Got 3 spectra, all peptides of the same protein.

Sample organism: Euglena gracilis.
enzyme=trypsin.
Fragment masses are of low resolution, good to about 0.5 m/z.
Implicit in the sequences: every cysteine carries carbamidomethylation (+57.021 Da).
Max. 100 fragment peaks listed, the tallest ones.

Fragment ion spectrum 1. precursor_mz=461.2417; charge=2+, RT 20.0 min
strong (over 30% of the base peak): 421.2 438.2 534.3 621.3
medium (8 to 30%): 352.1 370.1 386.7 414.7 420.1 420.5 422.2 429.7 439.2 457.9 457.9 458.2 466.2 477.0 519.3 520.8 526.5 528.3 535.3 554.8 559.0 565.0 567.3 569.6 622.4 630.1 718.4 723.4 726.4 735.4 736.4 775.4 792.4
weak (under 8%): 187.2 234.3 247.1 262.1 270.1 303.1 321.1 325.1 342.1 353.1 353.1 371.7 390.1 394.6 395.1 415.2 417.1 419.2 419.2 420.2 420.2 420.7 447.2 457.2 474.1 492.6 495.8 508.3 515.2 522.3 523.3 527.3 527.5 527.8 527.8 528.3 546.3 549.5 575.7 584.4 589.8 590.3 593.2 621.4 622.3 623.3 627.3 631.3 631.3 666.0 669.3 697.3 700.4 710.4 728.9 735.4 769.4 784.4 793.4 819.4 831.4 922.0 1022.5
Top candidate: EGNSLFVR [0.99]
Identified fragments: [(421.2, "y_3"), (534.3, "y_4"), (621.3, "y_5"), (735.4, "y_6"), (792.4, "y_7"), (187.2, "b_2"), (718.4, "y_6-NH3"), (775.4, "y_7-NH3"), (370.1, "b_4-H2O"), (422.2, "y_3 isotope"), (535.3, "y_4 isotope"), (793.4, "y_7 isotope")]

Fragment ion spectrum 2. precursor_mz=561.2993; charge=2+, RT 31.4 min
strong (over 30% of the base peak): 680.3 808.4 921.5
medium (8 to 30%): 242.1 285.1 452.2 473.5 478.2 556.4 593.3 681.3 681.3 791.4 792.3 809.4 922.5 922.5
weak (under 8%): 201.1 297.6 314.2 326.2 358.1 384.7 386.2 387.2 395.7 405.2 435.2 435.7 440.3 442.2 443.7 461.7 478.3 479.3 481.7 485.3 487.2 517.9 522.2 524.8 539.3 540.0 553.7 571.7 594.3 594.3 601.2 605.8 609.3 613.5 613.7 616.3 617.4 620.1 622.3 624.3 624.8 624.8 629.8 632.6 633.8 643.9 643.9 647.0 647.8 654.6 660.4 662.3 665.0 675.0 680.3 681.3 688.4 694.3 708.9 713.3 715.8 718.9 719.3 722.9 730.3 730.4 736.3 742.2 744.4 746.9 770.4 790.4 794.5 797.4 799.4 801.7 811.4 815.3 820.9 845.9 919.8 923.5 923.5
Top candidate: SILQSDGVFR [0.99]
Identified fragments: [(478.2, "y_4"), (593.3, "y_5"), (680.3, "y_6"), (808.4, "y_7"), (921.5, "y_8"), (201.1, "b_2"), (314.2, "b_3"), (442.2, "b_4"), (662.3, "y_6-H2O"), (790.4, "y_7-H2O"), (791.4, "y_7-NH3"), (452.2, "y_8-H2O++"), (594.3, "y_5 isotope"), (809.4, "y_7 isotope"), (922.5, "y_8 isotope")]

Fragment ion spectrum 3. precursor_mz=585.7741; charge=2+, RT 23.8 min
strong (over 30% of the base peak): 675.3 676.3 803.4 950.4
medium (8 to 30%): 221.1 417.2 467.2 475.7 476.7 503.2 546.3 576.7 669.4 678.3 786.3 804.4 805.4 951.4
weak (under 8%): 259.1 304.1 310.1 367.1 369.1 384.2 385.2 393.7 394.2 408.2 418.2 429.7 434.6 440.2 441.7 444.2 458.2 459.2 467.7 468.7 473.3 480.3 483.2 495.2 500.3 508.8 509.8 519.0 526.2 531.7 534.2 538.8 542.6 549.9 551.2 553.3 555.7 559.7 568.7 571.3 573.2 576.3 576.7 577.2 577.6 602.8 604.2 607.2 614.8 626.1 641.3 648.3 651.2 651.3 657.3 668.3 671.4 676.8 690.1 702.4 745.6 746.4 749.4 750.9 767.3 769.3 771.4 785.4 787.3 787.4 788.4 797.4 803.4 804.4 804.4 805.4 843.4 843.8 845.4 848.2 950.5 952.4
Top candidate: GYFQEEIER [0.99]
Identified fragments: [(304.1, "y_2"), (417.2, "y_3"), (546.3, "y_4"), (675.3, "y_5"), (803.4, "y_6"), (950.4, "y_7"), (475.7, "y_7++"), (221.1, "b_2"), (657.3, "y_5-H2O"), (785.4, "y_6-H2O"), (786.3, "y_6-NH3"), (607.2, "b_5-H2O"), (576.7, "precursor-H2O++"), (418.2, "y_3 isotope"), (676.3, "y_5 isotope"), (787.3, "y_6-NH3 isotope")]

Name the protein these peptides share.
Photosystem II CP47 reaction center protein (psbB, P14813).

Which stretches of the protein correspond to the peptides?
GYFQEEIER (278-286), EGNSLFVR (350-357), SILQSDGVFR (435-444).

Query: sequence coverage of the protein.
Coverage by residue: 27 of 508 (5%).